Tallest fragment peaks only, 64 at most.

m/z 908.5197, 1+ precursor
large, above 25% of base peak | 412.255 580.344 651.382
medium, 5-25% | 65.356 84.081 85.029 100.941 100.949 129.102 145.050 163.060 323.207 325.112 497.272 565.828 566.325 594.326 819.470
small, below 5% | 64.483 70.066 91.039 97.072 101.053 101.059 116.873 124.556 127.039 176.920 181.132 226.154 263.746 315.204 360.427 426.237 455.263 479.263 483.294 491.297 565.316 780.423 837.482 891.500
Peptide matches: {"KEAPAPPKA": "near certain"}
Mods: none
Calculated monoisotopic mass: 907.5127 Da
Error: -0.3 ppm
Intensity explained: 69%
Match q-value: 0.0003
From protein: Large ribosomal subunit protein uL23 (RPL23A, P62750)
Organism: Homo sapiens
Observed mass: 907.512 Da
Stretches of unproven order: P7-K8
Assigned peaks:
412.255  y4
580.344  y6
651.382  y7
497.272  b5
819.470  b8
323.207  int PPK
594.326  b6
84.081  K-NH3 immonium
780.423  y8
479.263  b5-H2O
483.294  y5
426.237  b4
891.500  precursor-NH3
315.204  y3
70.066  P immonium
491.297  int PAPPK
226.154  int PK

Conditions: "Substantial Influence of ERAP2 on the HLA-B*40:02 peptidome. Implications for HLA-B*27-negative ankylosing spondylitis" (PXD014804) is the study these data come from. This one is from Homo sapiens. Conditions of this sample: strain: HMy2.C1R transfected with HLA-B*40:02; material: B lymphoblastoid cells; extract: HLA class I-bound peptides (W6/32 immunoaffinity, acid elution). Enzyme field: none; sample not digested. The instrument in this experiment was Q Exactive; ions were fragmented by HCD.